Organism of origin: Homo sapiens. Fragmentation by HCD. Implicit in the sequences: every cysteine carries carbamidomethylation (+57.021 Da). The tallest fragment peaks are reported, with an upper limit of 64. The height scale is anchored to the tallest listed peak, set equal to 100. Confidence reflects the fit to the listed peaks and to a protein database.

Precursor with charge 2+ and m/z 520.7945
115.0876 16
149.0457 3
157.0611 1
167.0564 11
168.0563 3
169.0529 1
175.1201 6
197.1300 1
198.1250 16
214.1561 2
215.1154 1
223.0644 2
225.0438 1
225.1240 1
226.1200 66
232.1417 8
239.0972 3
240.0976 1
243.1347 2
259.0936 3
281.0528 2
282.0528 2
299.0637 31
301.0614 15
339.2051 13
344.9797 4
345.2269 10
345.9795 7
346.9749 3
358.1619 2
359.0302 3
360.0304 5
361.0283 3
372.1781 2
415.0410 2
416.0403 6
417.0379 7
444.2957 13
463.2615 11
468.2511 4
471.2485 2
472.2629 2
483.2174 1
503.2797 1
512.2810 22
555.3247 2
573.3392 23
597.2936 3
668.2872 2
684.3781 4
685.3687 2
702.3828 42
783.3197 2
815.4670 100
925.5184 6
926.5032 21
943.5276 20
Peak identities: 175.1201 (y1), 198.1250 (a2), 215.1154 (y2-NH3), 225.1240 (int. LE-H2O), 226.1200 (b2), 232.1417 (y2), 243.1347 (int. LE), 259.0936 (int. EE), 339.2051 (b3), 345.2269 (y3), 358.1619 (int. EEV), 372.1781 (int. LEE), 444.2957 (y4), 463.2615 (y8-H2O++), 468.2511 (b4), 471.2485 (int. LEEV), 472.2629 (y8++), 512.2810 (p-NH3++), 555.3247 (y5-H2O), 573.3392 (y5), 597.2936 (b5), 684.3781 (y6-H2O), 702.3828 (y6), 815.4670 (y7), 925.5184 (y8-H2O), 926.5032 (y8-NH3), 943.5276 (y8)
Assignment: PQLEEVIGR (confidence 0.99)
Error: +7.9 ppm; Explained intensity: 74%; Backbone bonds with an ion: 8 of 8; Protein match: RAS guanyl-releasing protein 4 (RASGRP4, Q8TDF6); Location: 140-148; Species: Homo sapiens; Observed mass: 1039.574 Da; Order not fixed by the main ion series: none